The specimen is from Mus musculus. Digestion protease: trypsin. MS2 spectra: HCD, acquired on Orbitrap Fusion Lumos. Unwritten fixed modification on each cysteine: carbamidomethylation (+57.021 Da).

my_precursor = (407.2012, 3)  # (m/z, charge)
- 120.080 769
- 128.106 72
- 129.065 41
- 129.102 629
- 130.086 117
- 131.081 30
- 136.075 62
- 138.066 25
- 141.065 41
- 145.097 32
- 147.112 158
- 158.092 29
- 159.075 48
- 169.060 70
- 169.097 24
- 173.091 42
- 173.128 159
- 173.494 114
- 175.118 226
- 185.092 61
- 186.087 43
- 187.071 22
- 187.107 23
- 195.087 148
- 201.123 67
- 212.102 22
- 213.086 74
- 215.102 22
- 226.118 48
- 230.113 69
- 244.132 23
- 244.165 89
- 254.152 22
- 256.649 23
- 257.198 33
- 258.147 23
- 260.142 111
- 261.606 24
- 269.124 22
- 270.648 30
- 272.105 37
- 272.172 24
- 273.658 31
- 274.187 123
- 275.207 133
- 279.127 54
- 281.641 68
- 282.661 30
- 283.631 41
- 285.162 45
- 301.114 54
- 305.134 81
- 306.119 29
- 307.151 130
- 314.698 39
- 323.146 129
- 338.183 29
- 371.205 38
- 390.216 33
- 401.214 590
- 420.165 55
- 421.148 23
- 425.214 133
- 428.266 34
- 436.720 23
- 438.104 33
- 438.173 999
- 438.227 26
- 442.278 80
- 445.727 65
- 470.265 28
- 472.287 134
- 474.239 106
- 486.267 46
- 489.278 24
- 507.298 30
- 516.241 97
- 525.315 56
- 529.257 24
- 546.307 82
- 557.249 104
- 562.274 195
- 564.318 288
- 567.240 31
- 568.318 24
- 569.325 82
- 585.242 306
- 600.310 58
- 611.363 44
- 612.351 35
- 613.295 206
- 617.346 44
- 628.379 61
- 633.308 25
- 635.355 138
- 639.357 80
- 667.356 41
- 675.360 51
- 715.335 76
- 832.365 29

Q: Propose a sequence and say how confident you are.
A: HGQDFAGTMKK (firm, 99%)

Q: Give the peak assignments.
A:
m/z 120.080: immonium F
m/z 129.102: y1-H2O
m/z 130.086: y1-NH3
m/z 147.112: y1
m/z 195.087: b2
m/z 212.102: int. AGT-H2O
m/z 230.113: int. AGT
m/z 254.152: y4++
m/z 257.198: y2-H2O
m/z 273.658: y5-H2O++
m/z 275.207: y2
m/z 282.661: y5++
m/z 301.114: int. GQD
m/z 305.134: b3-H2O
m/z 306.119: b3-NH3
m/z 323.146: b3
m/z 420.165: b4-H2O
m/z 421.148: b4-NH3
m/z 438.173: b4
m/z 489.278: y4-H2O
m/z 507.298: y4
m/z 546.307: y5-H2O
m/z 557.249: a5
m/z 564.318: y5
m/z 585.242: b5
m/z 617.346: y6-H2O
m/z 635.355: y6